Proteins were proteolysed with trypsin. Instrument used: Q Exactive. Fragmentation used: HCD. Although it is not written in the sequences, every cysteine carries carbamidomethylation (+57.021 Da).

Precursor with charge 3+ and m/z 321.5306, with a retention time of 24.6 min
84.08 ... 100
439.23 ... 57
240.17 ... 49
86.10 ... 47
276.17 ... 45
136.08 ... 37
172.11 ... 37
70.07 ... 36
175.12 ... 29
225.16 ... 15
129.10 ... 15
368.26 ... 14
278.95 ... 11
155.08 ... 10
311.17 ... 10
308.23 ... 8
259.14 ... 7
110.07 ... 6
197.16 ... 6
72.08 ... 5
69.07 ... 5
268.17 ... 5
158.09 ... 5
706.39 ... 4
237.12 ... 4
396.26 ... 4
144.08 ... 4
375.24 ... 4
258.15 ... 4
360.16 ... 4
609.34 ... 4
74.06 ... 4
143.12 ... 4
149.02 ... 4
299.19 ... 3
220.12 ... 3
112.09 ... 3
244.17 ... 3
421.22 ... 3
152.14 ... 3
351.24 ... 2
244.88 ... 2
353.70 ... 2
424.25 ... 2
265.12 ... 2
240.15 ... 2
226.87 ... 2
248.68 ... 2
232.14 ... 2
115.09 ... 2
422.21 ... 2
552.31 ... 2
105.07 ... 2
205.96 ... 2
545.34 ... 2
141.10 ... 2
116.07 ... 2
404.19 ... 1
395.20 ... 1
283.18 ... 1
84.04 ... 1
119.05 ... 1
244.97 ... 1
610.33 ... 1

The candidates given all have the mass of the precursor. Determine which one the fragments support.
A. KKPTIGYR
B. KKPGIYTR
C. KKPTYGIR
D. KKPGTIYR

Candidate B, KKPGIYTR.

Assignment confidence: secure
Identified fragments: 70.07: immonium P, 74.06: immonium T, 84.08: immonium K-NH3, 86.10: immonium L/I, 112.09: immonium R-NH3, 129.10: b2²⁺, 136.08: immonium Y, 155.08: internal-PG, 158.09: y1-NH3, 175.12: y1, 220.12: y3²⁺, 237.12: internal-YT-CO, 240.17: b2-NH3, 258.15: y2-H2O, 259.14: y2-NH3, 265.12: internal-YT, 268.17: internal-PGI, 276.17: y2, 283.18: internal-KPG, 353.70: y6²⁺, 396.26: internal-KPGI, 421.22: y3-H2O, 422.21: y3-NH3, 439.23: y3, 552.31: y4, 609.34: y5, 706.39: y6